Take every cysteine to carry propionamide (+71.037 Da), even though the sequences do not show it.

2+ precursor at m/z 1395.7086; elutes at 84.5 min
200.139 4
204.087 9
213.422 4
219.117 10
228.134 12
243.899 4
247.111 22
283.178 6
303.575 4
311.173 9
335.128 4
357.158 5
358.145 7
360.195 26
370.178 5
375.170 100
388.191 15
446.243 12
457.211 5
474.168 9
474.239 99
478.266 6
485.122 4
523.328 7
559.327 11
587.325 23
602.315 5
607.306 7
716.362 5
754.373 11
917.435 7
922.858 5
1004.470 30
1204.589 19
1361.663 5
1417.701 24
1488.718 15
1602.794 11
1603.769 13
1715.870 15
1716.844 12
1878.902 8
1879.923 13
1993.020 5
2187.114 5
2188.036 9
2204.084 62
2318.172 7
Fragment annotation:
478.266,y3 +W[Dioxidation]LK
607.306,y4 +E
754.373,y5 +F
917.435,y6 +Y
1004.470,y7 +S
1204.589,y9 +TV
1417.701,y12 +GGV
1488.718,y13 +A
1602.794,y14 +N
1715.870,y15 +L
1878.902,y16 +Y
2204.084,y19 +PDL
228.134,b2 +NI
375.170,b3 +M[Oxidation]
474.239,b4 +V
587.325,b5 +I
311.173,b3-CH4SO
357.158,b3-H2O
358.145,b3-NH3
457.211,b4-NH3
523.328,b5-CH4SO
200.139,a2
446.243,a4
559.327,a5
219.117,internal M[Oxidation]V-CO
247.111,internal M[Oxidation]V
360.195,internal IM[Oxidation]V
602.315,internal PDLYL
716.362,internal PDLYLN
Best candidate: NIM[Oxidation]VIPDLYLNAGGVTVSYFEW[Dioxidation]LK (0.90)
Modifications: oxidation on M3 and dioxidation on W22
Molecular formula: C130H196N28O38S
Calculated mass: 2789.3986 Da
Taxon: Bos taurus
Precursor neutral mass: 2789.403 Da
Residues the ladder does not order: N1-I2, P6-L8, G13-V15, T16-V17, W22-K24

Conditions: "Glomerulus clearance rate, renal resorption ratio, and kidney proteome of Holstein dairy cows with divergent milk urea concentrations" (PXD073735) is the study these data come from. Organism of origin: Bos taurus. The proteins had been digested by trypsin. Mass spectrometer: Q Exactive HF.